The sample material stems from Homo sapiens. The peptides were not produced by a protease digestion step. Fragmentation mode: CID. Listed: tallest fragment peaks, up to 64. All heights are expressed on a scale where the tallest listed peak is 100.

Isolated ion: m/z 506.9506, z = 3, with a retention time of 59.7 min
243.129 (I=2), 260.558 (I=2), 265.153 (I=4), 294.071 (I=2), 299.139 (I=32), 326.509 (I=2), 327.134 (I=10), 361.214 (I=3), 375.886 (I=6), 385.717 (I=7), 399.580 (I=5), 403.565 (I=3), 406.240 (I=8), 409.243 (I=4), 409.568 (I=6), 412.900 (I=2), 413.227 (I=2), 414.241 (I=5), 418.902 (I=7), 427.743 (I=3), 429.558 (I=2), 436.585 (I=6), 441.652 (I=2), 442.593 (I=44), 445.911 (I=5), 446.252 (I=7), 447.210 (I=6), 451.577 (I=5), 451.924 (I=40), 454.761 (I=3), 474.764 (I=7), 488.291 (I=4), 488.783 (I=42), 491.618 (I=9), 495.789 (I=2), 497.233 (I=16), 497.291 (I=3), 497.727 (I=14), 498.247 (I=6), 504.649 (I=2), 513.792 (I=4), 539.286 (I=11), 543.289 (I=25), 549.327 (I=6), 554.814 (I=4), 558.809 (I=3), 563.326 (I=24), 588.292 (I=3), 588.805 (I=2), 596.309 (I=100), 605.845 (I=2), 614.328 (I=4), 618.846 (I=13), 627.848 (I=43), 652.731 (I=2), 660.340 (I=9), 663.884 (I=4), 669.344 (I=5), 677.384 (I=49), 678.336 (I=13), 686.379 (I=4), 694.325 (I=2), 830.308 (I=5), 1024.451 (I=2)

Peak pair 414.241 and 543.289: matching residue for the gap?
The gap amounts to 129.048; the matching residue is glutamate (E) at residue mass 129.043.

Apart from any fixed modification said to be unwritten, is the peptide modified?
Negative.

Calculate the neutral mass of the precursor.
1517.830 Da, obtained as 3 × (m/z − 1.00728).

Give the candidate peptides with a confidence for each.
- RLSGEARKQVEVF (confidence 99%)

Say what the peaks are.
y2 265.153, b7 2+ 385.717, b4 414.241, y8 2+ 488.783, b9 2+ 513.792, b5 543.289, b10-NH3 2+ 554.814, b10 2+ 563.326, b6-H2O 596.309, b6 614.328, b11-H2O 2+ 618.846, b11 2+ 627.848, b12 2+ 677.384

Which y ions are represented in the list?
y2 and y8.

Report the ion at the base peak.
m/z 596.309: b6-H2O, the first 6 residues (RLSGEA), charge 1+ after loss of water.

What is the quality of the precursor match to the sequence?
From the calculated m/z, 506.9511, an error of -1.0 ppm follows.